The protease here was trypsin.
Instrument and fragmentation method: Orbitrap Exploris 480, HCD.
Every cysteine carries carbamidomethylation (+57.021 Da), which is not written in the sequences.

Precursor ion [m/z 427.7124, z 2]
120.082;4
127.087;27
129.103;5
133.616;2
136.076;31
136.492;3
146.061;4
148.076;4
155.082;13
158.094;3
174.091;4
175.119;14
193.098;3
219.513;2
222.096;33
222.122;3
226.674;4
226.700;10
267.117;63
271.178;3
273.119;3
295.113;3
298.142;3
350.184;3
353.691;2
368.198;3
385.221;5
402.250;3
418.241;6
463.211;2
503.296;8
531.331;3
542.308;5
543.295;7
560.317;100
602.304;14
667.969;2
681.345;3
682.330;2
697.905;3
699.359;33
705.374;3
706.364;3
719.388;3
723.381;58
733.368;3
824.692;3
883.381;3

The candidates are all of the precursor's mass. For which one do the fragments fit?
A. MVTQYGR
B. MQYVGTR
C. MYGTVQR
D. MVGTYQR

C fits best. The counts of b and y ions that match are 2 for A, 2 for B, 6 for C and 2 for D.

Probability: 99%
Interpreted peaks: 560.32 (y5); 267.12 (a2); 723.38 (y6); 136.08 (Y immonium); 175.12 (y1); 503.30 (y4); 543.30 (y5-NH3); 542.31 (y5-H2O); 385.22 (y3-NH3); 158.09 (y1-NH3); 295.11 (b2); 705.37 (y6-H2O); 402.25 (y3)